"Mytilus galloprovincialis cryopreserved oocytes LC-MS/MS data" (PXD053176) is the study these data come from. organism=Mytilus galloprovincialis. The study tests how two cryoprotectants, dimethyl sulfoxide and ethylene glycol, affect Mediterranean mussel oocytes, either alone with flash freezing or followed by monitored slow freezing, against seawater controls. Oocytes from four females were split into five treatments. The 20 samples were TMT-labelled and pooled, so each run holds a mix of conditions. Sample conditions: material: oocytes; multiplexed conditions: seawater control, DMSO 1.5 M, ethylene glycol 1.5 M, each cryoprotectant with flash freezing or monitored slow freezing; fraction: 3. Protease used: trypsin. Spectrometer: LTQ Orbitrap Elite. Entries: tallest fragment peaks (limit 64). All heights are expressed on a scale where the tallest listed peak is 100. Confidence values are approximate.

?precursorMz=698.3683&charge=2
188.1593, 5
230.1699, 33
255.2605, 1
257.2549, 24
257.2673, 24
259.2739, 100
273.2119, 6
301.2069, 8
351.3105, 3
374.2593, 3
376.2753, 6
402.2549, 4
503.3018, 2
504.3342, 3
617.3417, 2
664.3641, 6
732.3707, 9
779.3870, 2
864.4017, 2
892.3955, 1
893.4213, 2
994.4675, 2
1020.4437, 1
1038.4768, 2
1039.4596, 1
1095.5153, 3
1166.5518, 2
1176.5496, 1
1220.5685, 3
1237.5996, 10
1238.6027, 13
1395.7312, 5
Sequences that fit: {"(+229.16)-ATTNDC(+57.02)QK(+229.16)": "very strong, 99%"}
Modifications: a TMT 6/10/11-plex tag on the N-terminus, carbamidomethylation on C6 and a TMT 6/10/11-plex tag on K8
Error: -0.7 ppm
Matched intensity: 34%
Bond coverage: 7 of 7
Precursor neutral mass: 1394.722 Da
Residues the ladder does not order: none
Interpreted peaks:
tag ion 230.1699
b5 732.3707
b1 301.2069
y3 664.3641
a1 273.2119
y1 376.2753
precursor 1395.7312
b2 402.2549
y7 1095.5153
y2 504.3342
a2 374.2593
y6 994.4675
y4 779.3870
b3 503.3018
y5 893.4213
b4 617.3417
a6 864.4017
b6 892.3955
b7 1020.4437